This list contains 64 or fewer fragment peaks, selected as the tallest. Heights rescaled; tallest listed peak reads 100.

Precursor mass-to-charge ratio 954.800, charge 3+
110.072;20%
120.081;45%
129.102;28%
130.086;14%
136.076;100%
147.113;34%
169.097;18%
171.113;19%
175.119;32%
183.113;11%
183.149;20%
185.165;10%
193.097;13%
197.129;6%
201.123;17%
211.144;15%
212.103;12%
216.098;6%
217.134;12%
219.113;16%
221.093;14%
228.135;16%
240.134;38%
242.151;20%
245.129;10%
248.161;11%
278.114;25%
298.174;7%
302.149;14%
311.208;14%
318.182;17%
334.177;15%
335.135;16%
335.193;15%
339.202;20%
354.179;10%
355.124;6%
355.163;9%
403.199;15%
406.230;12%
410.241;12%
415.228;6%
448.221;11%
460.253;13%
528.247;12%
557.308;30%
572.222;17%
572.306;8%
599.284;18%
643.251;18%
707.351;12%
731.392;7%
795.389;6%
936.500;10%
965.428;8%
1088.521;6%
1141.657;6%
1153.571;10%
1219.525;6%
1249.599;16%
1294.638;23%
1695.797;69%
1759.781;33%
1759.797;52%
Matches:
* IGYNPAAVAFVPISGWHGDN[Deamidated]M[Oxidation]LEASTK (confidence 0.85)
Modified residues: deamidation on N20 and oxidation on M21
Share of listed intensity explained: 58%
Bonds covered: 11 of 26
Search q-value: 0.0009
Order not fixed by the main ion series: I1-G2, P5-A7, V8-V11, P12-W16, H17-N20, M21-E23
Interpreted peaks: 110.072 (H immonium); 120.081 (F immonium); 129.102 (y1-H2O); 130.086 (y1-NH3); 136.076 (Y immonium); 147.113 (y1); 171.113 (b2); 240.134 (internal PAA); 242.151 (internal AAV); 248.161 (y2); 298.174 (internal PIS); 318.182 (internal VAF); 334.177 (b3); 335.135 (internal GYN); 335.193 (y3); 339.202 (internal PAAV); 354.179 (internal NPAA); 406.230 (y4); 410.241 (internal PAAVA); 448.221 (b4); 528.247 (b5-NH3); 557.308 (internal PAAVAF); 599.284 (b6-NH3); 731.392 (y7-CH4SO); 795.389 (y7); 1088.521 (y20++); 1219.525 (y11); 1695.797 (y16-CH4SO); 1759.797 (y16)

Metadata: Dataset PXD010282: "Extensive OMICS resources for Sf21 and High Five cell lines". Species in the dataset: Spodoptera frugiperda and Trichoplusia ni. Sample conditions: strain: Sf21; material: cells; extract: tryptic peptides, high pH reversed-phase prefractionated; method: MaxQuant Andromeda peak list, HCD FTMS. Protease: trypsin. Fragments with a clear isotope pattern were recalculated as singly charged ions.